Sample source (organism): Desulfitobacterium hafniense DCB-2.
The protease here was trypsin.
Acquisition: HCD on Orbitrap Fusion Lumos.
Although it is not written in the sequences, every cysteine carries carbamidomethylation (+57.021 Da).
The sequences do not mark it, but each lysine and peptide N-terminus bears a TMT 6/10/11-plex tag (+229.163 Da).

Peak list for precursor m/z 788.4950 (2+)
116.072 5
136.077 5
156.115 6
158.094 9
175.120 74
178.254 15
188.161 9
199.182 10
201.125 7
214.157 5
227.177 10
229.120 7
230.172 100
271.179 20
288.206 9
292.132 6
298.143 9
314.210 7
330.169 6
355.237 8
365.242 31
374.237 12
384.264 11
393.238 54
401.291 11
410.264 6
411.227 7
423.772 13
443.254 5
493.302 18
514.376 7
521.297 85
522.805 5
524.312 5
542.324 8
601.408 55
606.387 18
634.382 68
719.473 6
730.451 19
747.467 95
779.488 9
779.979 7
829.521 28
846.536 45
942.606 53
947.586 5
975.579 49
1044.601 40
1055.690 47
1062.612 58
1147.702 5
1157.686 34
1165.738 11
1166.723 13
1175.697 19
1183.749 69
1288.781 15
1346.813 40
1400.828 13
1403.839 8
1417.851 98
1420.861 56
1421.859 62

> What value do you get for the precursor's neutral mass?
1574.975 Da, from (m/z − 1.00728) × 2.

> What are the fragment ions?
136.077 → Imm-Y
158.094 → y1-NH3
175.120 → y1
199.182 → internal IL-CO
201.125 → internal SL
227.177 → internal IL
229.120 → internal VE
230.172 → whole tag
271.179 → y2-NH3
288.206 → y2
314.210 → internal SLL
330.169 → internal ESL
355.237 → internal QIL
365.242 → a1
384.264 → y3-NH3
393.238 → b1
401.291 → y3
443.254 → internal ESLL
493.302 → a2
514.376 → y4
521.297 → b2
601.408 → y5
606.387 → a3
634.382 → b3
719.473 → a4
730.451 → y6
747.467 → b4
779.488 → p-H2O++
779.979 → p-NH3++
829.521 → y7
846.536 → b5
942.606 → y8
947.586 → a6
975.579 → b6
1044.601 → b7-H2O
1055.690 → y9
1062.612 → b7
1147.702 → a8
1157.686 → b8-H2O
1165.738 → y10-H2O
1166.723 → y10-NH3
1175.697 → b8
1183.749 → y10
1288.781 → b9

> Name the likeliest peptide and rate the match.
YQILVESLLIR
P(correct): 0.99
Competing matches: none

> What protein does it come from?
DUF1573 domain-containing protein (Dhaf_0391, B8G1T5), residues 8 to 18.

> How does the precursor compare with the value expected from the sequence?
Calculated m/z 788.4872 implies an error of +9.9 ppm.

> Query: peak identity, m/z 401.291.
At m/z 401.291 the ion is y3, which denotes the last 3 residues (LIR), charge 1+.